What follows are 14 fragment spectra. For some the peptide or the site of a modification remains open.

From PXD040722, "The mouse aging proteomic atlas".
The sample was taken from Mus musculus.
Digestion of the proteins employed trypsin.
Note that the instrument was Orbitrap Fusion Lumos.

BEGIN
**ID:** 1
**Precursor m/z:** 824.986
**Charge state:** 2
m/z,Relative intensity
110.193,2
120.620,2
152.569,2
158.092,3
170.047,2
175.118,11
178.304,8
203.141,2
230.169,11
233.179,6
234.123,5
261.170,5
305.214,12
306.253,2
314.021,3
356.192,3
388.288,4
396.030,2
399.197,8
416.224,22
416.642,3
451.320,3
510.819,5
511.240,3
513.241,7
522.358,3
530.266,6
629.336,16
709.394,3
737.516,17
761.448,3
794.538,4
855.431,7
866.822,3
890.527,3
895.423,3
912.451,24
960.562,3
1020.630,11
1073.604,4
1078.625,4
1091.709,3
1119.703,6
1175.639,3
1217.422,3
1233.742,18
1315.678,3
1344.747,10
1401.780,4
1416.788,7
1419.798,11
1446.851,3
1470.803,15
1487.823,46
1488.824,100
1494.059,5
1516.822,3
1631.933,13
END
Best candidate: [TMTpro]-K[TMTpro]GPEVNPGSR
Match probability: 99%
Elemental formula: C59[13C]14H123N17[15N]4O21; Precursor neutral mass: 1647.957 Da; Order not shown by the fragments: P3-E4, P7-S9
Identified fragments:
175.118,y1
416.224,y4
530.266,y5
629.336,y6
855.431,y8
912.451,y9
737.516,b1
794.538,b2
1020.630,b4
1119.703,b5
1233.742,b6
158.092,y1-17
399.197,y4-17
513.241,y5-17
895.423,y9-17
1091.709,a5
305.214,intact tag

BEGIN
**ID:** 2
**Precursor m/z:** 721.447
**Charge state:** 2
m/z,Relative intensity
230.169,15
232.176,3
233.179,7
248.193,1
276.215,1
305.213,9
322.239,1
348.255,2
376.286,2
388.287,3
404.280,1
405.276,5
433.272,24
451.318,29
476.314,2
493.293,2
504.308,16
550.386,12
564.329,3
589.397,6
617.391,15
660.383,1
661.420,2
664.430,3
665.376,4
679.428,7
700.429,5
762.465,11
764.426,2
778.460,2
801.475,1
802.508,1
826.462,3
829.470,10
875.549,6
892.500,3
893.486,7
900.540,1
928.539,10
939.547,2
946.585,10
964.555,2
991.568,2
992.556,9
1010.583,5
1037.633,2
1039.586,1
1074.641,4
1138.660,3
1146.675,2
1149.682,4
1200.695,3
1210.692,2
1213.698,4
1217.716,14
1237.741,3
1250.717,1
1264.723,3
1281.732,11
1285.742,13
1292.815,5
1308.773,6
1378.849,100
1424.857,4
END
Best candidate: [TMTpro]-TSATLNVK[TMTpro]
Match probability: 90%
Elemental formula: C51[13C]14H114N12[15N]4O19; Protein: Obscurin (Obscn, A2AAJ9); Location: 4296-4303; Species: Mus musculus; Precursor neutral mass: 1440.879 Da; Order not shown by the fragments: T1-S2
Identified fragments:
451.318,y1
550.386,y2
664.430,y3
493.293,b2
564.329,b3
665.376,b4
778.460,b5
892.500,b6
991.568,b7
305.213,intact tag

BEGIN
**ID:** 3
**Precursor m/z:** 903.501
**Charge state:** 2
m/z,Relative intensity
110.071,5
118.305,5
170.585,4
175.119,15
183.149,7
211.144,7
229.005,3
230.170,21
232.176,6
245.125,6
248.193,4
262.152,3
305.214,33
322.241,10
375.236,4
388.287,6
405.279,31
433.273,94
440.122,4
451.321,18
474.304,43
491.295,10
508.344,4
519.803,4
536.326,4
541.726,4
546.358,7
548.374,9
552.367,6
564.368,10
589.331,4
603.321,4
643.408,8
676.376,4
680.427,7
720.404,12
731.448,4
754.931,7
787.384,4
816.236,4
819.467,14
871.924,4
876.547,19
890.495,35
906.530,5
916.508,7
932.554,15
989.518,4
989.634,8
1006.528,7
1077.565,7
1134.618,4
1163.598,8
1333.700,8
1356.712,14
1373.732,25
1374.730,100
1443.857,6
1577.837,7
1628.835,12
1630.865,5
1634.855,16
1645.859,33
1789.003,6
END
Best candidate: [TMTpro]-QPLSADTLSDVLSR
Match probability: 99%
Elemental formula: C71[13C]7H133N19[15N]2O27; Protein: FRY like transcription coactivator (Fryl, F8VQ05); Location: 1839-1852; Species: Mus musculus; Precursor neutral mass: 1804.987 Da; Order not shown by the fragments: P2-L3, S4-D6, T7-S9
Identified fragments:
175.119,y1
262.152,y2
375.236,y3
474.304,y4
589.331,y5
890.495,y8
1163.598,y11
1373.732,y13
433.273,b1
643.408,b3
916.508,b6
245.125,y2-17
1356.712,y13-17
405.279,a1
305.214,intact tag

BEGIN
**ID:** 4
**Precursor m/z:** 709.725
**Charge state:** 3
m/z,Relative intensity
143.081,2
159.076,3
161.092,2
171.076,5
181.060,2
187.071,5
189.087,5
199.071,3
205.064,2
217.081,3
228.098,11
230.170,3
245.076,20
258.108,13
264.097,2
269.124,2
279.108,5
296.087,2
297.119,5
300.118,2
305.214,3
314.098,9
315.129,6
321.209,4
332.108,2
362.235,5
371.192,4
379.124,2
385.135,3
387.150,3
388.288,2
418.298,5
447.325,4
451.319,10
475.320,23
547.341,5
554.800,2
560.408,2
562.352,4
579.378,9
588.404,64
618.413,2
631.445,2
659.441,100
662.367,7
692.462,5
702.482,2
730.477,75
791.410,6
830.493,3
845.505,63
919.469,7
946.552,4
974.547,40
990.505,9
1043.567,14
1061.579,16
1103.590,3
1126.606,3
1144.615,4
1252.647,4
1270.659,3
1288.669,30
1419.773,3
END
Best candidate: [TMTpro]-IEDEQALGM[Oxidation]QLQK[TMTpro]
Match probability: 90%
Elemental formula: C79[13C]14H157N19[15N]4O30S; Precursor neutral mass: 2126.153 Da; Order not shown by the fragments: G8-Q10
Identified fragments:
451.319,y1
579.378,y2
692.462,y3
418.298,b1
547.341,b2
662.367,b3
791.410,b4
919.469,b5
990.505,b6
1103.590,b7
562.352,y2-17
305.214,intact tag

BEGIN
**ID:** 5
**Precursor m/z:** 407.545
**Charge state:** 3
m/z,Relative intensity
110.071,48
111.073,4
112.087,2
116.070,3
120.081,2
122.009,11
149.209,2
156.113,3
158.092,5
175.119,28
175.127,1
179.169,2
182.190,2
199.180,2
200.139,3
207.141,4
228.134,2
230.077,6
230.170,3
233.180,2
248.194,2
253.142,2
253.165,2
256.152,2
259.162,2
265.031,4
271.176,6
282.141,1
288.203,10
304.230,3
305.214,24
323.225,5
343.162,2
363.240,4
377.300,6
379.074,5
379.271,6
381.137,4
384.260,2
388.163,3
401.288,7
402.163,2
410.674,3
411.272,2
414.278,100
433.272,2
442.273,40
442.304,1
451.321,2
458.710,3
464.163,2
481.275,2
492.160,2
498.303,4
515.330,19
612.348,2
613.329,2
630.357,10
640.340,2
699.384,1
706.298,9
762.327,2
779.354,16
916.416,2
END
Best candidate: [+304.2071]-HC[+45.9877]DNLLR
Match probability: 90%
Protein: Acylglycerol kinase, mitochondrial (Agk, Q9ESW4); Location: 33-39; Species: Mus musculus; Precursor neutral mass: 1219.613 Da
Identified fragments:
175.119,y1
288.203,y2
401.288,y3
515.330,y4
630.357,y5
779.354,y6
442.273,b1
706.298,b3
410.674,b4(2+)
158.092,y1-17
271.176,y2-17
384.260,y3-17
498.303,y4-17
612.348,y5-18
613.329,y5-17
762.327,y6-17
402.163,b4-17(2+)
414.278,a1
200.139,internal-NL-28
228.134,internal-NL
230.077,internal-DN
265.031,internal-C[+45.9877]D
343.162,internal-DNL
379.074,internal-C[+45.9877]DN
492.160,internal-C[+45.9877]DNL
110.071,imm. H
112.087,imm. R-17
305.214,intact tag
111.073,imm. H iso1

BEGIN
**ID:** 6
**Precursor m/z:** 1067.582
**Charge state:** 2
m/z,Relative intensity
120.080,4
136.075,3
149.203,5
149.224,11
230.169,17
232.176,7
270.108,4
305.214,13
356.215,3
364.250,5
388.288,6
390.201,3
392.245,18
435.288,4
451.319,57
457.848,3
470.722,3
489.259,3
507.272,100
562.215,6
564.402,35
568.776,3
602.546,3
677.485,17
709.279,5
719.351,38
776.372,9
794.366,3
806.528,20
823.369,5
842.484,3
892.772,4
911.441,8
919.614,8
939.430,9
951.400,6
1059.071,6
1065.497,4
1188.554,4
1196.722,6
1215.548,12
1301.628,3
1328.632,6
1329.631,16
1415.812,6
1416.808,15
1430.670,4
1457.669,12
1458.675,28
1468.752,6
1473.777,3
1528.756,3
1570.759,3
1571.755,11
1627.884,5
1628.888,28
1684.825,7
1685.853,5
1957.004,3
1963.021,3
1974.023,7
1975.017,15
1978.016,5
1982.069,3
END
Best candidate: [TMTpro]-SDPDGYEFLEILK[TMTpro]
Match probability: 99%
Elemental formula: C86[13C]14H154N16[15N]4O30; Protein: Calsequestrin-2 (Casq2, O09161); Location: 277-289; Species: Mus musculus; Precursor neutral mass: 2133.149 Da; Order not shown by the fragments: P3-D4, E7-F8
Identified fragments:
451.319,y1
564.402,y2
677.485,y3
806.528,y4
919.614,y5
1415.812,y9
1627.884,y11
392.245,b1
507.272,b2
719.351,b4
776.372,b5
939.430,b6
1215.548,b8
1328.632,b9
1457.669,b10
1570.759,b11
489.259,b2-18
364.250,a1
911.441,a6
1059.071,prec-17(2+)
270.108,internal-PDG
356.215,internal-LEI
390.201,internal-EFL
562.215,internal-PDGYE
709.279,internal-PDGYEF
120.080,imm. F
136.075,imm. Y
305.214,intact tag

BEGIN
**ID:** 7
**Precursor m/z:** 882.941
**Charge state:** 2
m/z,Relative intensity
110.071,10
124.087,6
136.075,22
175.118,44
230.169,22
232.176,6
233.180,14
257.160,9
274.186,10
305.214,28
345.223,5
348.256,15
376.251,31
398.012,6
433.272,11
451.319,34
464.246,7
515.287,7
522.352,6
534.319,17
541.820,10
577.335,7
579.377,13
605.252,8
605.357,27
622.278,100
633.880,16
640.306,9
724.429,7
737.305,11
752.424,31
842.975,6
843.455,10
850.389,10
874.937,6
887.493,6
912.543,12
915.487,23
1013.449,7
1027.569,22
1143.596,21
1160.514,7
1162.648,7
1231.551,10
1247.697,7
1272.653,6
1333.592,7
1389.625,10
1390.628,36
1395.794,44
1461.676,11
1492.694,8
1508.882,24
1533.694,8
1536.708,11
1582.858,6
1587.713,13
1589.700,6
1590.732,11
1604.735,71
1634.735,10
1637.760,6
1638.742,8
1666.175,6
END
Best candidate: [+304.2071]-AGTAFYIDQC[+45.9877]AVR
Match probability: 90%
Protein: von Willebrand factor A domain-containing protein 8 (Vwa8, Q8CC88); Location: 152-164; Species: Mus musculus; Precursor neutral mass: 1763.867 Da
Identified fragments:
175.118,y1
274.186,y2
345.223,y3
622.278,y5
737.305,y6
850.389,y7
1013.449,y8
1160.514,y9
1231.551,y10
1389.625,y12
376.251,b1
433.272,b2
534.319,b3
605.357,b4
752.424,b5
915.487,b6
1143.596,b8
257.160,y2-17
605.252,y5-17
348.256,a1
724.429,a5
887.493,a6
136.075,imm. Y
305.214,intact tag

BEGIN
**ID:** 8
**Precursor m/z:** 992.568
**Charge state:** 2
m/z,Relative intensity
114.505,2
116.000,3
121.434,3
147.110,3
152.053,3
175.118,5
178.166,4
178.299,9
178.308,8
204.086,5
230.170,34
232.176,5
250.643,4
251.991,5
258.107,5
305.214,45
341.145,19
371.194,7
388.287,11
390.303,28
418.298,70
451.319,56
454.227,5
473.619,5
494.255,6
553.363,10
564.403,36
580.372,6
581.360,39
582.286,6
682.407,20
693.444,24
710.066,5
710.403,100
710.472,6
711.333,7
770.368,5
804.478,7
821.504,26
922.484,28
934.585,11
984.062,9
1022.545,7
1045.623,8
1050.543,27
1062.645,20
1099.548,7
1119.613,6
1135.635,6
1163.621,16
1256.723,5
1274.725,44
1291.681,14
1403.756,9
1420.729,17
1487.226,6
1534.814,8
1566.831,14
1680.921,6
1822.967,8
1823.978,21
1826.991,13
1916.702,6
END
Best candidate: [TMTpro]-LYEPDQLQELK[TMTpro]
Match probability: 99%
Elemental formula: C78[13C]14H148N16[15N]4O27; Precursor neutral mass: 1983.121 Da; Order not shown by the fragments: P4-D5
Identified fragments:
451.319,y1
564.403,y2
693.444,y3
821.504,y4
934.585,y5
1062.645,y6
1274.725,y8
1403.756,y9
1566.831,y10
418.298,b1
581.360,b2
710.403,b3
922.484,b5
1050.543,b6
1163.621,b7
1291.681,b8
1420.729,b9
804.478,y4-17
1045.623,y6-17
1256.723,y8-18
390.303,a1
553.363,a2
682.407,a3
1022.545,a6
1135.635,a7
258.107,internal-QE
341.145,internal-PDQ
371.194,internal-LQE
454.227,internal-PDQL
582.286,internal-PDQLQ
711.333,internal-PDQLQE
305.214,intact tag

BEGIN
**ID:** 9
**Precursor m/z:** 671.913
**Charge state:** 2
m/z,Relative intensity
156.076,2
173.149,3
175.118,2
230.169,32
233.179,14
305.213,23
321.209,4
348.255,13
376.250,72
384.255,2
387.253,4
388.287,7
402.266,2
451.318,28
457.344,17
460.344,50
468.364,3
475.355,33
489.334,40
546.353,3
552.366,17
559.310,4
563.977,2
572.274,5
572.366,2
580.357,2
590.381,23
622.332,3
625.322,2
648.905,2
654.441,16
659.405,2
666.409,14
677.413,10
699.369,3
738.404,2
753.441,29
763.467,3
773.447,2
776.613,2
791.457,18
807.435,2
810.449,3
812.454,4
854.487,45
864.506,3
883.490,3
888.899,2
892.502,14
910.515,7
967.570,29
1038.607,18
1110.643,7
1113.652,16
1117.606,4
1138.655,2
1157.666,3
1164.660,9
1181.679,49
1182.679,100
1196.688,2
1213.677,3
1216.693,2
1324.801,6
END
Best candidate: [TMTpro]-AITSNTK[TMTpro]
Match probability: 99%
Elemental formula: C46[13C]14H105N11[15N]4O18; Protein: Peptidyl-prolyl cis-trans isomerase FKBP8 (Fkbp8, O35465); Location: 240-246; Species: Mus musculus; Precursor neutral mass: 1341.811 Da; Order not shown by the fragments: none
Identified fragments:
451.318,y1
552.366,y2
666.409,y3
753.441,y4
854.487,y5
967.570,y6
376.250,b1
489.334,b2
590.381,b3
677.413,b4
791.457,b5
892.502,b6
572.366,b3-18
659.405,b4-18
773.447,b5-18
348.255,a1
864.506,a6
305.213,intact tag

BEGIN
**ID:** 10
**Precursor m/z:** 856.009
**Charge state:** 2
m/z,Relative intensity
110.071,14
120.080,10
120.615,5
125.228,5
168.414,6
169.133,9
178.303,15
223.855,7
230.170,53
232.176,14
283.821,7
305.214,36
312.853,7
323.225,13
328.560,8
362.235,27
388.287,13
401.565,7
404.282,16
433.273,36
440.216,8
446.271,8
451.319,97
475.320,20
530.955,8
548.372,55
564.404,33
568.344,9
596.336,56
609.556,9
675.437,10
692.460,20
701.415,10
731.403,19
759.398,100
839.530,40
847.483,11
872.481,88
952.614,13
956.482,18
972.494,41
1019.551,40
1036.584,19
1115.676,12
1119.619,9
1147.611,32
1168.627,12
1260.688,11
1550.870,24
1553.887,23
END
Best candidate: [TMTpro]-YQYLFQIK[TMTpro]
Match probability: 60%
Also possible: [TMTpro]-YQYFLQIK[TMTpro] (15%); other (25%)
The order of two neighbouring residues is in doubt.
Precursor neutral mass: 1710.003 Da
Identified fragments for the first candidate:
451.319,y1
564.404,y2
692.460,y3
839.530,y4
952.614,y5
1115.676,y6
596.336,b2
759.398,b3
872.481,b4
1019.551,b5
1147.611,b6
1260.688,b7
675.437,y3-17
568.344,a2
731.403,a3
1119.619,a6
120.080,imm. F
305.214,intact tag

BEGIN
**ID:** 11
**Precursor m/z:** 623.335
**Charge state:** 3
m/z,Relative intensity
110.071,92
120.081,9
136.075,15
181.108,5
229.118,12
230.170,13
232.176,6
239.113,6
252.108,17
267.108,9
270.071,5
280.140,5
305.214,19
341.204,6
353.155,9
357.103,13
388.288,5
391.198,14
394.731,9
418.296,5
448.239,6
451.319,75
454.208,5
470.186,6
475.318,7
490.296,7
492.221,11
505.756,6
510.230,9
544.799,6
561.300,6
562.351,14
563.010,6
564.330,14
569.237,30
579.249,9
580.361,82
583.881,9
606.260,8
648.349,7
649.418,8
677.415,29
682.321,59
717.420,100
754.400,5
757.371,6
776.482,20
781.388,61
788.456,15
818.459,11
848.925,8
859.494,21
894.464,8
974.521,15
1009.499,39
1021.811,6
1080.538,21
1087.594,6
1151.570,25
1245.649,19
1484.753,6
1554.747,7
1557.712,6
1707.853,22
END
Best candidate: [+304.2071]-C[+45.9877]DLVLDAAHEK[+304.2071]
Match probability: 90%
Protein: Ataxin-2 (Atxn2, O70305); Location: 271-281; Species: Mus musculus; Precursor neutral mass: 1866.983 Da
Identified fragments:
451.319,y1
580.361,y2
717.420,y3
788.456,y4
394.731,y4(2+)
859.494,y5
974.521,y6
454.208,b1
569.237,b2
682.321,b3
781.388,b4
1009.499,b6
1080.538,b7
1151.570,b8
562.351,y2-18
229.118,internal-DL
239.113,internal-HE-28
267.108,internal-HE
280.140,internal-AAH
110.071,imm. H
305.214,intact tag

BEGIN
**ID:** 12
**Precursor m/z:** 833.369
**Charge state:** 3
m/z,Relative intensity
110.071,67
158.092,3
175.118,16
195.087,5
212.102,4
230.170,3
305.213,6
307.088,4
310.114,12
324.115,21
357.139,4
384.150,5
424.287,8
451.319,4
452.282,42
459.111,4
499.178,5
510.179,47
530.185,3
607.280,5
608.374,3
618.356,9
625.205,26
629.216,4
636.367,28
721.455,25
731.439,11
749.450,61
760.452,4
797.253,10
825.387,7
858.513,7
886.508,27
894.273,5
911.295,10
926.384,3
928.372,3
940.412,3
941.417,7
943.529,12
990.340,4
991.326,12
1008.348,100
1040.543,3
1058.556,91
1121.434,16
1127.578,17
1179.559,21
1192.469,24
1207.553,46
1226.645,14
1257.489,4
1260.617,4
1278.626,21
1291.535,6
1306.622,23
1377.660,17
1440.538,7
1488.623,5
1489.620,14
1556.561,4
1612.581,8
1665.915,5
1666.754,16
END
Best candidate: [+304.2071]-FPSLHGDC[+45.9877]VALPNGDDGEC[+45.9877]R
Match probability: 90%
Protein: Kininogen-1 (Kng1, O08677); Location: 210-229; Species: Mus musculus; Precursor neutral mass: 2497.085 Da
Identified fragments:
175.118,y1
324.115,y2
510.179,y4
625.205,y5
797.253,y7
911.295,y8
1008.348,y9
1121.434,y10
1192.469,y11
1291.535,y12
1440.538,y13
1612.581,y15
452.282,b1
636.367,b3
749.450,b4
886.508,b5
943.529,b6
1058.556,b7
1207.553,b8
1306.622,b9
1377.660,b10
158.092,y1-17
307.088,y2-17
894.273,y8-17
990.340,y9-18
991.326,y9-17
618.356,b3-18
731.439,b4-18
1040.543,b7-18
424.287,a1
608.374,a3
721.455,a4
858.513,a5
1179.559,a8
1278.626,a9
195.087,internal-HG
212.102,internal-PN
310.114,internal-HGD
384.150,internal-PNGD
459.111,internal-HGDC[+45.9877]
499.178,internal-PNGDD
607.280,internal-PSLHGD
110.071,imm. H
305.213,intact tag

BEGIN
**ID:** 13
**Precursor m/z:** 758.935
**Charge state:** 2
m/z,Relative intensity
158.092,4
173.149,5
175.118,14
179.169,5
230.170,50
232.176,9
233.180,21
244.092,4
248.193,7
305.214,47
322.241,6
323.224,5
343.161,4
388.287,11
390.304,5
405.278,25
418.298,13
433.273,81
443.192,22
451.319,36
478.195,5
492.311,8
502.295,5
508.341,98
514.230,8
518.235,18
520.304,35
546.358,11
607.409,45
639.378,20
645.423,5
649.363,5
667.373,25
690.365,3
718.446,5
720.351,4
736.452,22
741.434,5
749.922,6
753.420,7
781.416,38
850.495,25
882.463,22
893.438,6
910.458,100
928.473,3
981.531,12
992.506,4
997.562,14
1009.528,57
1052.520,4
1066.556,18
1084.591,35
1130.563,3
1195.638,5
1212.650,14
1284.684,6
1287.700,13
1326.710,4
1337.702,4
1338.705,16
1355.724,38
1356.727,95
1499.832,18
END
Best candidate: [TMTpro]-QSFNEVGK[TMTpro]
Match probability: 99%
Elemental formula: C55[13C]14H111N13[15N]4O20; Protein: Ras-related protein R-Ras (Rras, P10833); Location: 114-121; Species: Mus musculus; Precursor neutral mass: 1515.855 Da; Order not shown by the fragments: none
Identified fragments:
451.319,y1
508.341,y2
607.409,y3
736.452,y4
850.495,y5
997.562,y6
1084.591,y7
433.273,b1
520.304,b2
667.373,b3
781.416,b4
910.458,b5
1009.528,b6
1066.556,b7
718.446,y4-18
502.295,b2-18
649.363,b3-18
893.438,b5-17
992.506,b6-17
405.278,a1
492.311,a2
639.378,a3
753.420,a4
882.463,a5
981.531,a6
749.922,prec-18(2+)
244.092,internal-NE
343.161,internal-NEV
478.195,internal-SFNE
305.214,intact tag

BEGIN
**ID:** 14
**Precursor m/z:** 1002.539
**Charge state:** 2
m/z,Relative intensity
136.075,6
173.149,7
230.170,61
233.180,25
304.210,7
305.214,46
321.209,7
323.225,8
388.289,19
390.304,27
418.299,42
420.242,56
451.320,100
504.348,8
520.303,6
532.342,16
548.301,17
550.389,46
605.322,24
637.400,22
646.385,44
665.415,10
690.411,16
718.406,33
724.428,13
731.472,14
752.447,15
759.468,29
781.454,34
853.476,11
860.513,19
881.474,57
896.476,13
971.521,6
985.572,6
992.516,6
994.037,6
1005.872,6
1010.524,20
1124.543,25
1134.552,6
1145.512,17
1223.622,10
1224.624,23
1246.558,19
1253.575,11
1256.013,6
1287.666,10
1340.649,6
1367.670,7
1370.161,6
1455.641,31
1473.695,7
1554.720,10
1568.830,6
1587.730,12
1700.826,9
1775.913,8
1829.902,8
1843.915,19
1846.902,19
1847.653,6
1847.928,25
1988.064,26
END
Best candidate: [TMTpro]-DQGLYINDGSWK[TMTpro]
Match probability: 99%
Elemental formula: C78[13C]14H140N18[15N]4O27; Protein: Nicotinamide/nicotinic acid mononucleotide adenylyltransferase 3 (Nmnat3, Q99JR6); Location: 228-239; Species: Mus musculus; Precursor neutral mass: 2003.063 Da; Order not shown by the fragments: none
Identified fragments:
451.320,y1
637.400,y2
724.428,y3
781.454,y4
896.476,y5
1010.524,y6
420.242,b1
548.301,b2
605.322,b3
718.406,b4
881.474,b5
1223.622,b8
1367.670,b10
992.516,y6-18
520.303,a2
690.411,a4
853.476,a5
136.075,imm. Y
305.214,intact tag